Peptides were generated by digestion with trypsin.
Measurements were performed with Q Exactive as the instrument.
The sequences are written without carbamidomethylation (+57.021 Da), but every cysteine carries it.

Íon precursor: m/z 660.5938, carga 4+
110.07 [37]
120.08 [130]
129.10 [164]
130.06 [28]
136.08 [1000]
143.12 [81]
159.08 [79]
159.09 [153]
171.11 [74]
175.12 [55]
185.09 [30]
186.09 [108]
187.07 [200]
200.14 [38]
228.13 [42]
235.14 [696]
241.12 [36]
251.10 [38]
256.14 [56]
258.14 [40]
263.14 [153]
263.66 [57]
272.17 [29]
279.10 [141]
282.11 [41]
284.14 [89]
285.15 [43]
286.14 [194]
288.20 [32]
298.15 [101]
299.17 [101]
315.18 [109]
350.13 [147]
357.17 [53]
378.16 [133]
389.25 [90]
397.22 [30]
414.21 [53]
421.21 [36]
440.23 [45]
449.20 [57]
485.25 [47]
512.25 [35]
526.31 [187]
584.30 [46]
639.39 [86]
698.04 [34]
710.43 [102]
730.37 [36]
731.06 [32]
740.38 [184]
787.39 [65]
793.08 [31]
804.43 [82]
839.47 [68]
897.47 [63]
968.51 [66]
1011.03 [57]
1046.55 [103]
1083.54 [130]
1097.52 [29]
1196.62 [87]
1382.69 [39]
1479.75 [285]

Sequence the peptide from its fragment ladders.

The precursor's neutral mass is 2638.346 Da, given m/z 660.5938 and charge 4+.

y series read C-terminus first; origin at water plus a proton (19.018):
y1 175.12: +156.10 = R
y2 288.20: +113.08 = L/I
y3 389.25: +101.05 = T
y4 526.31: +137.06 = H
y5 639.39: +113.08 = L/I
y6 710.43: +71.04 = A
y7 839.47: +129.04 = E
y8 968.51: +129.04 = E
y9 1083.54: +115.03 = D
y10 1196.62: +113.08 = L/I
y11 1382.69: +186.07 = W
y12 1479.75: +97.06 = P
Spacing between the final y ion and MH+: 1159.60 = a stretch that the mass alone does not identify

b series, N-terminal end first, starting from the mass of a proton (1.007):
b2 263.14: +262.13 = a gap consistent with V + Y
b3 378.16: +115.02 = D
b4 449.20: +71.04 = A

b 449.20 plus y 1479.75 differs from the neutral mass plus two protons by 711.41 = a stretch that the mass alone does not identify

So far the sequence reads [262.13]DA[711.41]PWLDEEALHTLR, with masses in place of the unread parts. Any L could be I.

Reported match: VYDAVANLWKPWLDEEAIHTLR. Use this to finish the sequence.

VY accounts for the 262.13 gap (calc. 262.132).
VANLWK accounts for the 711.41 gap (calc. 711.407).
The peptide's calculated mass is 2638.354 Da.

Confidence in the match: 0.99
Assignments: 136.08 [Imm-Y], 235.14 [a2], 1479.75 [y12], 187.07 [internal-DA], 286.14 [internal-DAV], 526.31 [y4], 740.38 [y12^2], 159.09 [Imm-W], 263.14 [b2], 350.13 [internal-YDA], 279.10 [internal-YD], 378.16 [b3], 1083.54 [y9], 315.18 [internal-WK], 186.09 [internal-AN], 1046.55 [y17^2], 710.43 [y6], 299.17 [internal-ANL], 389.25 [y3], 284.14 [internal-PW], 1196.62 [y10], 639.39 [y5], 804.43 [y13^2], 143.12 [internal-AV-CO], 159.08 [internal-DA-CO], 171.11 [internal-AV], 839.47 [y7], 968.51 [y8], 897.47 [y14^2], 1011.03 [y16^2], 449.20 [b4], 263.66 [y4^2], 256.14 [internal-PW-CO], 175.12 [y1], 414.21 [internal-NLW], 357.17 [internal-DAVA], 485.25 [internal-ANLW], 285.15 [internal-VAN], 228.13 [internal-NL], 1382.69 [y11], 251.10 [internal-YD-CO], 200.14 [internal-NL-CO], 110.07 [Imm-H], 421.21 [a4], 512.25 [internal-PWLD], 698.04 [y17^3], 731.06 [y18^3], 288.20 [y2], 793.08 [y20^3], 397.22 [internal-PWL]